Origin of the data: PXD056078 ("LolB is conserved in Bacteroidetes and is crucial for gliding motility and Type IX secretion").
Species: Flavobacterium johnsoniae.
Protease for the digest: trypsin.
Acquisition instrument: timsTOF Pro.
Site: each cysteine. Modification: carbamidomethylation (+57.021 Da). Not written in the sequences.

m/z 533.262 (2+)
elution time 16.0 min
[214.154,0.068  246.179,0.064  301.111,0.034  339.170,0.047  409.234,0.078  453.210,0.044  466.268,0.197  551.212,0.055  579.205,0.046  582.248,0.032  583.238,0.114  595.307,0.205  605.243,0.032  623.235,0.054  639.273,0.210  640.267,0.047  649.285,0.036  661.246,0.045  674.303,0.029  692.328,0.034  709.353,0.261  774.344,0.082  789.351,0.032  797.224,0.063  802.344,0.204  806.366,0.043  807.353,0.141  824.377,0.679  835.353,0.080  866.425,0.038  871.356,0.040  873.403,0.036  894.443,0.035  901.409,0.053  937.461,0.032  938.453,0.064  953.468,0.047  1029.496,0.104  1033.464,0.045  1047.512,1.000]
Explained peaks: 246.18 y2 +VK | 466.27 y4 +GY | 595.31 y5 +E | 709.35 y6 +N | 824.38 y7 +D | 937.46 y8 +I | 692.33 y6-NH3 | 806.37 y7-H2O | 807.35 y7-NH3 | 339.17 b3-H2O | 453.21 b4-H2O | 582.25 b5-H2O | 583.24 b5-NH3 | 639.27 b6-H2O | 802.34 b7-H2O | 901.41 b8-H2O | 214.15 a2 | 301.11 int. NEG
Proposed peptide: QIDNEGYVK
Reliability: 99%
Theoretical neutral mass: 1064.5138 Da
Matched intensity: 54%
Backbone bonds with an ion: 6 of 8
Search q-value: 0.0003
Measured neutral mass: 1064.509 Da
Order not shown by the fragments: G6-Y7, V8-K9